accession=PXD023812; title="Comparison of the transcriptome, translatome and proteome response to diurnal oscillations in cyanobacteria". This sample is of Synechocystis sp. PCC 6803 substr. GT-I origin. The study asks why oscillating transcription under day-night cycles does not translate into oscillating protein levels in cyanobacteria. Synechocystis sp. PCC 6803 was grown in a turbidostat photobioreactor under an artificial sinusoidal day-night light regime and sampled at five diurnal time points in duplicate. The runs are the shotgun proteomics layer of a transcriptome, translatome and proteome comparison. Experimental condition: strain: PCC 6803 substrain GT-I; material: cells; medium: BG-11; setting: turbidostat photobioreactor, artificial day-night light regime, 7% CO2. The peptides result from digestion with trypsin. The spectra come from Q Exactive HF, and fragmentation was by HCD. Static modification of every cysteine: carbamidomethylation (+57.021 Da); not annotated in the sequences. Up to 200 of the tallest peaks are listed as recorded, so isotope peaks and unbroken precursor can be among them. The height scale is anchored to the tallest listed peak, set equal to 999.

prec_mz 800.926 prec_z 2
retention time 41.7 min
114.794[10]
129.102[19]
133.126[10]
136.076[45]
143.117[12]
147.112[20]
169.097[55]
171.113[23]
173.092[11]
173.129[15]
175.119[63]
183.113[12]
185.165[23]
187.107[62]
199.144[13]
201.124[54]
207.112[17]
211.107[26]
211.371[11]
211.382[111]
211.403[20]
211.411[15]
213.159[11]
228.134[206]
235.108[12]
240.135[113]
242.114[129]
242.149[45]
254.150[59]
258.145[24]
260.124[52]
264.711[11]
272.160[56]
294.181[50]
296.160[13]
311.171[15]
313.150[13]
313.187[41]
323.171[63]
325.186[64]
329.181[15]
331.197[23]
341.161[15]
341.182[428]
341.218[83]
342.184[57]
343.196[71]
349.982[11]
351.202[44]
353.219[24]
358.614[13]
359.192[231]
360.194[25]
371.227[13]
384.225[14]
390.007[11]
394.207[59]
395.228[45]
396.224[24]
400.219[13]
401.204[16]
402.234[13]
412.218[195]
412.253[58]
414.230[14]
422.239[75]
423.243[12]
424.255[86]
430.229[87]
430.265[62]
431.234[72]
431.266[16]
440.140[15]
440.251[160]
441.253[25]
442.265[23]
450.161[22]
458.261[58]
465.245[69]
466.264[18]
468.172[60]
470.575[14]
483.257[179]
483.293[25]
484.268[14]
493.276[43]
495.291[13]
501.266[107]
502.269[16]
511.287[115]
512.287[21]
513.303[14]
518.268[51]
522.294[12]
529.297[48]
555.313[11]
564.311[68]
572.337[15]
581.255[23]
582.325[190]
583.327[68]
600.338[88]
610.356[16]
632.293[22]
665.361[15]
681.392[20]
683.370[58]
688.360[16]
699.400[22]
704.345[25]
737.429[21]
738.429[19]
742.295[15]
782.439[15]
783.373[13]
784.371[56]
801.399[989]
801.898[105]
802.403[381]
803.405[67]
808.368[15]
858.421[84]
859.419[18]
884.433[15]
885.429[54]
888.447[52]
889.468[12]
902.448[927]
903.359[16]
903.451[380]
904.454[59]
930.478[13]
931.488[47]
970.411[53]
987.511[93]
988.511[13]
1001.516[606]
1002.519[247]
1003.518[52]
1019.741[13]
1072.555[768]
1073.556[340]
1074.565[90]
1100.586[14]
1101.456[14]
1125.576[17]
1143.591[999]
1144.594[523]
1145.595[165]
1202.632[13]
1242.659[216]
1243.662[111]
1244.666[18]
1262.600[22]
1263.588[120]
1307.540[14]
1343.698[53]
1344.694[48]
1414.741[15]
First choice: VSATVAAVTPWSGAQR (confidence 99%)
Modifications: none
Formula: C70H113N21O22
Explained intensity: 64%
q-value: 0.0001
Protein match: Ribosomal RNA small subunit methyltransferase G (rsmG, Q55787)
Residues: 218-233
Taxon: Synechocystis sp.
Precursor neutral mass: 1599.837 Da
Fragment annotation: 143.117 = int(VA-CO), 169.097 = b2-H2O, 171.113 = int(VA), 173.092 = int(AT), 173.129 = int(TV-CO), 175.119 = y1, 183.113 = int(TV-H2O), 187.107 = b2, 201.124 = int(TV), 240.135 = b3-H2O, 242.114 = int(SAT-H2O), 242.149 = int(VAA), 254.150 = int(ATV-H2O), 258.145 = b3, 260.124 = int(SAT), 272.160 = int(ATV), 331.197 = a4, 341.182 = b4-H2O, 341.218 = int(VAAV), 342.184 = b4-H2O isotope, 343.196 = int(ATVA), 359.192 = b4, 360.194 = b4 isotope, 430.265 = a5, 431.266 = a5 isotope, 440.251 = b5-H2O, 441.253 = b5-H2O isotope, 458.261 = b5, 501.266 = y9²⁺, 511.287 = b6-H2O, 512.287 = b6-H2O isotope, 518.268 = y5, 529.297 = b6, 572.337 = a7, 582.325 = b7-H2O, 583.327 = b7-H2O isotope, 600.338 = b7, 681.392 = b8-H2O, 699.400 = b8, 704.345 = y6, 782.439 = b9-H2O, 784.371 = y7-NH3, 884.433 = y8-H2O, 885.429 = y8-NH3, 902.448 = y8, 903.451 = y8 isotope, 904.454 = y8 2nd isotope, 1001.516 = y9, 1002.519 = y9 isotope, 1003.518 = y9 2nd isotope, 1072.555 = y10, 1073.556 = y10 isotope, 1074.565 = y10 2nd isotope, 1125.576 = y11-H2O, 1143.591 = y11, 1144.594 = y11 isotope, 1145.595 = y11 2nd isotope, 1242.659 = y12, 1243.662 = y12 isotope, 1244.666 = y12 2nd isotope, 1343.698 = y13, 1344.694 = y13 isotope, 1414.741 = y14